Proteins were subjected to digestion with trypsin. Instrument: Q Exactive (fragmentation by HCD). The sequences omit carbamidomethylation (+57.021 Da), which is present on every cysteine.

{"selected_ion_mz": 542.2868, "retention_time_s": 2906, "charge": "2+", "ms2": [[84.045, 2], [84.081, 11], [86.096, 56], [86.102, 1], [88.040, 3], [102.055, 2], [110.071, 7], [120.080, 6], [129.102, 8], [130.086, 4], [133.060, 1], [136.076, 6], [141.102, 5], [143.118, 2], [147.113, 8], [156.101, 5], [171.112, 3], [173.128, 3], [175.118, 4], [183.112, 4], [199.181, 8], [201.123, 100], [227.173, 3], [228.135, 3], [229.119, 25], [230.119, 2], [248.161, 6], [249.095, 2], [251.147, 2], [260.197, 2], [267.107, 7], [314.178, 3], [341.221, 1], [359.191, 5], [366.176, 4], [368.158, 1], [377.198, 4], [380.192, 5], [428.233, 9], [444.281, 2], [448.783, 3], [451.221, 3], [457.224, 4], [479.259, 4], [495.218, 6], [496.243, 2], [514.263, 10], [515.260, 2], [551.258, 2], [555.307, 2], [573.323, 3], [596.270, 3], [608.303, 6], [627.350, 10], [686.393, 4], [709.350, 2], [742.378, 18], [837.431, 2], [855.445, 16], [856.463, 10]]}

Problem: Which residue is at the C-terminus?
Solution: It is lysine (K).

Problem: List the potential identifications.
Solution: DIIDIHETK [0.99]

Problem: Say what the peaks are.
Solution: 84.045 imm E-H2O, 84.081 imm K-NH3, 86.096 imm L/I, 88.040 a1, 102.055 imm E, 110.071 imm H, 129.102 y1-H2O, 130.086 y1-NH3, 147.113 y1, 201.123 a2, 229.119 b2, 248.161 y2, 314.178 y5 2+, 359.191 y3-H2O, 366.176 int. DIH, 368.158 int. HET, 377.198 y3, 380.192 int. IHE, 428.233 y7 2+, 457.224 b4, 479.259 int. IDIH, 495.218 int. DIHE, 496.243 y4-H2O, 514.263 y4, 627.350 y5, 742.378 y6, 837.431 y7-H2O, 855.445 y7

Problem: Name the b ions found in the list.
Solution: b2 and b4.

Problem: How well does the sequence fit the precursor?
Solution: The m/z calculates to 542.2877, so the error is -1.6 ppm.